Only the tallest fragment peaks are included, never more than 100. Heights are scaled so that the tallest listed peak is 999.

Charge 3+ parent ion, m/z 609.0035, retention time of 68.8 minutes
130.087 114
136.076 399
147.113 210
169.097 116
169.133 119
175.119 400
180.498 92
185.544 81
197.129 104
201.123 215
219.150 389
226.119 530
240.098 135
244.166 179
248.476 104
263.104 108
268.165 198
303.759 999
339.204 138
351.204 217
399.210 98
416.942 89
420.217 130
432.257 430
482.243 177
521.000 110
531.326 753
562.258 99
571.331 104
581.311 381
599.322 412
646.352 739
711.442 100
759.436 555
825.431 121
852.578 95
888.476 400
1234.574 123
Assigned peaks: PA internal = 169.097; VP-CO internal = 169.133; y1 = 175.119; VP internal = 197.129; VT internal = 201.123; PQ internal = 226.119; PAV internal = 268.165; PQL internal = 339.204; b4 = 399.210; y4 = 432.257; b5-H2O = 482.243; y5 = 531.326; a6 = 571.331; b6-H2O = 581.311; b6 = 599.322; y6 = 646.352; y7 = 759.436; y8 = 888.476
Interpretation: MPAVTVPQLELDVGLSR (near certain)
Mass error: +3.9 ppm
Share of listed intensity explained: 60%
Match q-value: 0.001
Protein's organism: Equus caballus
Neutral mass: 1823.989 Da

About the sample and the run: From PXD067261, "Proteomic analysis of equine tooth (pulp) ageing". The biological material was derived from Equus caballus. The sample: material: dental pulp of cheek tooth; extract: guanidine hydrochloride extract. Proteolysis was carried out with trypsin. The peptides were measured on Q Exactive HF.